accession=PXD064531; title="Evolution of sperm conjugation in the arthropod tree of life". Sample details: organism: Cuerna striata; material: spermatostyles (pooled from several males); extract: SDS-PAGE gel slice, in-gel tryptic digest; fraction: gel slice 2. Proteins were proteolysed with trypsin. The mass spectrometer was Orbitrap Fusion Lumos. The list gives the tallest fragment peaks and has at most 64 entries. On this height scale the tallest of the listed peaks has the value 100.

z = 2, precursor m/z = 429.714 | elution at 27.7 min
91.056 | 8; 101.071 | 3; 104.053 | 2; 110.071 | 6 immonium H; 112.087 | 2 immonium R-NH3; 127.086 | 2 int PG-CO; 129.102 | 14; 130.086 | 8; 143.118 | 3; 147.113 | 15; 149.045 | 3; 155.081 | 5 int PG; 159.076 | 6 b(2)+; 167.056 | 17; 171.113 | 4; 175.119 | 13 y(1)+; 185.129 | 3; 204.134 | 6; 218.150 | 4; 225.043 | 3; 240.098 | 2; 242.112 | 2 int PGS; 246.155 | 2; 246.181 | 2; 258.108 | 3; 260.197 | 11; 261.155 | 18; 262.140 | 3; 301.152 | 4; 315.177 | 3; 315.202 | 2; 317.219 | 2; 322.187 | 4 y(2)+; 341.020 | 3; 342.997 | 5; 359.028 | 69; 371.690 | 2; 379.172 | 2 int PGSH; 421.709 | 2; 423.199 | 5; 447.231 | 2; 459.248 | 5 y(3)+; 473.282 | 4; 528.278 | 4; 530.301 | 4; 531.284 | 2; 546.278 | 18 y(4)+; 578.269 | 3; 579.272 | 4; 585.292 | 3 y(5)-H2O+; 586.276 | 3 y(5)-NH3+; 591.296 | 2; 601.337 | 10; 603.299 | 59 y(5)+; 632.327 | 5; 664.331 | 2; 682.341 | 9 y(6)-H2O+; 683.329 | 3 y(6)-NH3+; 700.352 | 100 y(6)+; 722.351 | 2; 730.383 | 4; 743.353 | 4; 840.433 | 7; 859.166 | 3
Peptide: SAPGSHFR (99%)
Modified residues: none
Elemental formula: C37H55N13O11
Matched intensity: 46%
Neutral mass: 857.413 Da
Order not shown by the fragments: S1-A2